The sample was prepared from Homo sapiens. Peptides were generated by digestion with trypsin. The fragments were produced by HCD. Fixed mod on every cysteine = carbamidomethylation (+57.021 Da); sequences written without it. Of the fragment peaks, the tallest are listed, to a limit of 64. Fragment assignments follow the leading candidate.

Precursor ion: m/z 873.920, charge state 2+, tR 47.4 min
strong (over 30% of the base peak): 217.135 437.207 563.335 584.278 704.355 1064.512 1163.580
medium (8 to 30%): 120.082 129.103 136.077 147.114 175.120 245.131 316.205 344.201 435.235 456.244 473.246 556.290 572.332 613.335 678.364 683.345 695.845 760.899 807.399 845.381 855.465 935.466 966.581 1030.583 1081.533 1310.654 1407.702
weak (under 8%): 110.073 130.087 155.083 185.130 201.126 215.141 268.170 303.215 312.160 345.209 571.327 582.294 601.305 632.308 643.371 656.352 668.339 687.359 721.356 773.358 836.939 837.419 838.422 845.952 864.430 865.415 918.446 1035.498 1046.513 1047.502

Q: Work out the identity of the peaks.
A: immonium F = 120.082, y1-H2O = 129.103, y1-NH3 = 130.087, immonium Y = 136.077, y1 = 147.114, internal-PF-CO = 217.135, internal-PF = 245.131, y2 = 303.215, a3 = 312.160, internal-PFV = 344.201, b4 = 437.207, internal-DIPF = 473.246, y4 = 563.335, y9(2+) = 582.294, b5 = 584.278, internal-PFVEQ = 601.305, y5 = 678.364, b6 = 683.345, y11-NH3(2+) = 695.845, y11(2+) = 704.355, y12(2+) = 760.899, y6 = 807.399, parent-NH3(2+) = 865.415, y7-NH3 = 918.446, y7 = 935.466, y8 = 1064.512, y9 = 1163.580, y10 = 1310.654, y11 = 1407.702

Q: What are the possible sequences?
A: [Gln->pyro-Glu]-QDIPFVEQEDPYRK - 90%

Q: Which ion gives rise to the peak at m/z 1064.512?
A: That peak, m/z 1064.512, is y8: the last 8 residues (EQEDPYRK), charge 1+.

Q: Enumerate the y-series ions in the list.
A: y1, y2, y4, y5, y6, y7, y8, y9, y10, y11 and y12.

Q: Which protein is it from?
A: Transmembrane protein 131-like (TMEM131L, A2VDJ0), residues 1182 to 1195.